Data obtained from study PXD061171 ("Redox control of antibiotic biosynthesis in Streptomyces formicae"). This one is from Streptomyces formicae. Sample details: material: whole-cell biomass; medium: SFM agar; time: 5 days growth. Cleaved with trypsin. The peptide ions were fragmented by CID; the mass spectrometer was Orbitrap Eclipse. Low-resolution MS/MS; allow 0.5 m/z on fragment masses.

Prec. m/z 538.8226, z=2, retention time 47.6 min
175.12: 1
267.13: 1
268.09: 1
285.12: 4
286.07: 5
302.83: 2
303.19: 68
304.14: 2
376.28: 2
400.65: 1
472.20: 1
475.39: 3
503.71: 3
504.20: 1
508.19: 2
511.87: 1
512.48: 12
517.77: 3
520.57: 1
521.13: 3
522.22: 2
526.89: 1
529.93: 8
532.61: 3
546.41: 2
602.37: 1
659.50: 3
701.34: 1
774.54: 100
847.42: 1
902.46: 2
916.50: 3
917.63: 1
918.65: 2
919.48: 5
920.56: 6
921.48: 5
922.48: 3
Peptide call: [+304.2071]-AVALDQR
Probability: 0.98
Competing matches: none
Modified residues: a TMTpro tag on the N-terminus | Molecular formula: C40[13C]7H82N12[15N]2O14 | Monoisotopic mass: 1075.6310 Da | Precursor mass error: -0.4 ppm | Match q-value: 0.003 | Precursor neutral mass: 1075.631 Da | Order not fixed by the main ion series: none
Ion assignments: 175.12 -> y1, 285.12 -> y2-H2O, 303.19 -> y2, 376.28 -> b1, 475.39 -> b2, 529.93 -> precursor-H2O++, 546.41 -> b3, 659.50 -> b4, 774.54 -> b5, 902.46 -> b6